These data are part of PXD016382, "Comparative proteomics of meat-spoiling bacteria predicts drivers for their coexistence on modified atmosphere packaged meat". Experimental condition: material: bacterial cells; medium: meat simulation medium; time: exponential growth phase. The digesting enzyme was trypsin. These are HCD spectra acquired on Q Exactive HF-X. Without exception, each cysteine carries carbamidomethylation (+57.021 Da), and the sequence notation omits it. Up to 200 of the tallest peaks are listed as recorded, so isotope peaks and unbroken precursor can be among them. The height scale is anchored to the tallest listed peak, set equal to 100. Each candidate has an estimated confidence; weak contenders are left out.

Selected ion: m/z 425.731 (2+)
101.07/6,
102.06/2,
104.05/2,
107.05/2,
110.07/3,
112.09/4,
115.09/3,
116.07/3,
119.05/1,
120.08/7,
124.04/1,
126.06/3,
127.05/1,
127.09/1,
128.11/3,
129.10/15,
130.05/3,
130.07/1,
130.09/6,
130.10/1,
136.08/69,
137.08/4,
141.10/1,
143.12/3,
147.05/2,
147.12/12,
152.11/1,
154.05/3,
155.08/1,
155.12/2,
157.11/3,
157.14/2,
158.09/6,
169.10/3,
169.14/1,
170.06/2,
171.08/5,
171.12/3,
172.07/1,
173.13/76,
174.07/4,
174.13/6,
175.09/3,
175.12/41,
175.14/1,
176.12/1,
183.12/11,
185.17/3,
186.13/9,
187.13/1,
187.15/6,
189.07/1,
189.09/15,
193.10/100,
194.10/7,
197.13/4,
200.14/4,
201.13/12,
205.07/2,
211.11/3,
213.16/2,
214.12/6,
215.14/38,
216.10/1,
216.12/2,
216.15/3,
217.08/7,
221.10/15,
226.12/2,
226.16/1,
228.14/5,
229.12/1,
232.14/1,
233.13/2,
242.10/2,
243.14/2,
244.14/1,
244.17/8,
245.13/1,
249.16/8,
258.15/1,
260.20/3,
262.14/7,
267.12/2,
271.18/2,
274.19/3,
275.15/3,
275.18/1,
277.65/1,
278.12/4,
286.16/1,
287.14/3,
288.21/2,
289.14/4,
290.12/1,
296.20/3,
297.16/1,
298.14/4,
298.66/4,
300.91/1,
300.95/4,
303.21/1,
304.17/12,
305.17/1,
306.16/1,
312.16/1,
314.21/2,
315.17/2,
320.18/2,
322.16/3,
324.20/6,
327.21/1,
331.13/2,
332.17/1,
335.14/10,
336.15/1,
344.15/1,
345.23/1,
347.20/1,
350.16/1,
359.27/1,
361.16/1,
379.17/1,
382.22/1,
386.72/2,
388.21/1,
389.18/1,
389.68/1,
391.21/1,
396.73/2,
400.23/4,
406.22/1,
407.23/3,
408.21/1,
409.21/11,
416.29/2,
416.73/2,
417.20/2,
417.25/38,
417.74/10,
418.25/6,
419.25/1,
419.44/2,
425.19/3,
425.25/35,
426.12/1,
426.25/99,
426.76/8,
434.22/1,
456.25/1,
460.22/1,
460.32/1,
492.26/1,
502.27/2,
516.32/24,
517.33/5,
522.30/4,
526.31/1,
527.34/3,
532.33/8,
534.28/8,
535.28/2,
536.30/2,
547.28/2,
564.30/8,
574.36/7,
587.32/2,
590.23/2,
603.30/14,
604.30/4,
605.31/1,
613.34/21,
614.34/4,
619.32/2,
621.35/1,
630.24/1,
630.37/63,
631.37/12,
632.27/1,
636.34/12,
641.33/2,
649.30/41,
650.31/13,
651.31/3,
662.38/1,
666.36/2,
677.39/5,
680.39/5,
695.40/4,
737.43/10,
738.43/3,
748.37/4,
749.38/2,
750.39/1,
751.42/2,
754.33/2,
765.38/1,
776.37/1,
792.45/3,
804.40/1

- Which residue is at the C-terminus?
  R, that is, arginine.

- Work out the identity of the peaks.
  y1 +R	175.12
y2 +E	304.17
y3 +L	417.25
y4 +V	516.32
y5 +N	630.37
b2 +GY	221.10
b3 +N	335.14
y1-H2O	157.11
y1-NH3	158.09
y2-H2O	286.16
y2-NH3	287.14
y3-NH3	400.23
y5-NH3	613.34
y6-H2O²⁺	388.21
a2	193.10
parent-H2O²⁺	416.73
int VL-CO	185.17
int NV-CO	186.13
int VL	213.16
int NV	214.12
int LE-CO	215.14
int LE	243.14
int YN	278.12
int NVL	327.21
int NVLE	456.25
immonium E	102.06
immonium R-NH3	112.09
immonium Y	136.08
immonium Y 13C	137.08
y1 13C	176.12
int NV-CO 13C	187.13
a2 13C	194.10
int LE-CO 13C	216.15
y2 13C	305.17
b3 13C	336.15
y3 13C	418.25
y3 13C2	419.25
y4 13C	517.33
y5-NH3 13C	614.34
y5 13C	631.37

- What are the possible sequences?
  GYNVLER
Match confidence: almost certain
Likely interfering peptide: SENIFDK [z=2] - y1 147.12, b2 217.08, y2 262.14, b3 331.13, y3 409.21, y4 522.30, y5 636.34, y6 765.38